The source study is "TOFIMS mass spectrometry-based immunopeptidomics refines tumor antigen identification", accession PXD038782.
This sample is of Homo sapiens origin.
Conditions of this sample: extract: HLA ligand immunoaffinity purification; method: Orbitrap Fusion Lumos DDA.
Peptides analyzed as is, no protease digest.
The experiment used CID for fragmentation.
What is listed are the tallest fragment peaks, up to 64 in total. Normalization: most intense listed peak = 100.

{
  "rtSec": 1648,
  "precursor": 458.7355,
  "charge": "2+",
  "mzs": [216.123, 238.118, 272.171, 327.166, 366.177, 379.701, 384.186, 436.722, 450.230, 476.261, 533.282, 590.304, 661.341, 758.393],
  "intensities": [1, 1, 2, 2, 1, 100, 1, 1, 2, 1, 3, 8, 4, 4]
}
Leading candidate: GTPAGGGFPR (confident)
PTMs: none; Molecular formula: C40H61N13O12; Theoretical neutral mass: 915.4563 Da; Share of listed intensity explained: 97%; Backbone bonds with an ion: 6 of 9; Protein: mRNA decay activator protein ZFP36L1 (ZFP36L1, Q07352); Position in protein: 42-51; Order not fixed by the main ion series: G1-T2, G7-F8, P9-R10
Fragment ions: y2 (272.171) | y4 (476.261) | y5 (533.282) | y6 (590.304) | y7 (661.341) | y8 (758.393) | y8 2+ (379.701) | b4 (327.166) | b5 (384.186) | b3-H2O (238.118) | b5-H2O (366.177)